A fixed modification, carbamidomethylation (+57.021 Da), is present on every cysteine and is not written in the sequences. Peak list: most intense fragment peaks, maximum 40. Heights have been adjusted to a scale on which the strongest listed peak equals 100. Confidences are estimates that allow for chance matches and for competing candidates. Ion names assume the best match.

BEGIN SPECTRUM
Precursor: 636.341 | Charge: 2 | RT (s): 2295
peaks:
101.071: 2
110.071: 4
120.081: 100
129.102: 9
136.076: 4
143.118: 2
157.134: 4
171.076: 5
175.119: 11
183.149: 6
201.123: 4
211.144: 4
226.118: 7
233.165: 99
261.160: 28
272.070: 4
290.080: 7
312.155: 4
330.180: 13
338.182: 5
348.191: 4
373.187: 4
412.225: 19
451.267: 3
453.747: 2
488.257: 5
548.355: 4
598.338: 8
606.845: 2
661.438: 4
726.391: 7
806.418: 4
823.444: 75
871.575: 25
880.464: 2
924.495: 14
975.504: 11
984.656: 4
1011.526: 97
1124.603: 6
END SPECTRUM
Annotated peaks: imm Q at 101.071, imm F at 120.081, imm Y at 136.076, y1 at 175.119, LS internal at 201.123, PQ internal at 226.118, a2 at 233.165, b2 at 261.160, b3-H2O at 330.180, y2 at 338.182, b3 at 348.191, PQF internal at 373.187, y6^2 at 412.225, y3 at 451.267, y7-H2O^2 at 453.747, y4 at 598.338, y5 at 726.391, y6-NH3 at 806.418, y6 at 823.444, y7 at 924.495, y8 at 1011.526, y9 at 1124.603
Interpretation: FLSTPQFLYR - firm
Mods: none
Formula: C62H90N14O15
Bonds covered: 9 of 9
Protein match: Derlin-1 (DERL1, Q9BUN8)
Location: 199-208
Taxon: Homo sapiens
Precursor neutral mass: 1270.667 Da

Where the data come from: Organism: Homo sapiens. The sample: run type: fraction series; strain: Hep3B; material: cells; health: hepatocellular carcinoma; method: Q Exactive, data-dependent LC-MS/MS; fraction: fraction 19. Fragmentation method: HCD.